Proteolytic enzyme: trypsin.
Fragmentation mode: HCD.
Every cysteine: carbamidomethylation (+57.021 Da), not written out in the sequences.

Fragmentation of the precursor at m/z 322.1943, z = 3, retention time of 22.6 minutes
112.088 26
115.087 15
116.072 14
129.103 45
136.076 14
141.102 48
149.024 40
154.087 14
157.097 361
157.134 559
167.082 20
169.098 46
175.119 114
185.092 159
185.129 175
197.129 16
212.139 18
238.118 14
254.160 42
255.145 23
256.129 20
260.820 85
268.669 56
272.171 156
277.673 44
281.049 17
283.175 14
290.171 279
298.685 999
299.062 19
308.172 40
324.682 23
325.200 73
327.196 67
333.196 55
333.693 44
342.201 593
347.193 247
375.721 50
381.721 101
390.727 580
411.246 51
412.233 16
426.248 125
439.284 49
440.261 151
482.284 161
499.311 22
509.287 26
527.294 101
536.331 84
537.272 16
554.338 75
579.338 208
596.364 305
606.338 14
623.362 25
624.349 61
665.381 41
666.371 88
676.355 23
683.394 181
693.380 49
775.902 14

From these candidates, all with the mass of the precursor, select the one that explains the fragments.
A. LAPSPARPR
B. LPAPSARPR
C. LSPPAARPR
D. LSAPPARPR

Answer A: LAPSPARPR. b and y ions matched: 10 for A, 6 for B, 4 for C and 6 for D.

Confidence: 0.99
Peaks accounted for:
  112.088 imm R-NH3
  141.102 int(AP-CO)
  157.097 int(PS-CO)
  157.134 a2
  167.082 int(PS-H2O)
  169.098 int(AP)
  175.119 y1
  185.092 int(PS)
  185.129 b2
  238.118 int(APS-H2O)
  254.160 y2-H2O
  255.145 y2-NH3
  256.129 int(APS)
  260.820 y7 3+
  272.171 y2
  290.171 y5-NH3 2+
  298.685 y5 2+
  325.200 int(PAR)
  333.196 y6-H2O 2+
  342.201 y6 2+
  381.721 y7-H2O 2+
  390.727 y7 2+
  411.246 y3-NH3
  412.233 int(SPAR)
  426.248 y8 2+
  482.284 y4-NH3
  499.311 y4
  509.287 int(PSPAR)
  579.338 y5-NH3
  596.364 y5
  606.338 int(PSPARP)
  665.381 y6-H2O
  666.371 y6-NH3
  683.394 y6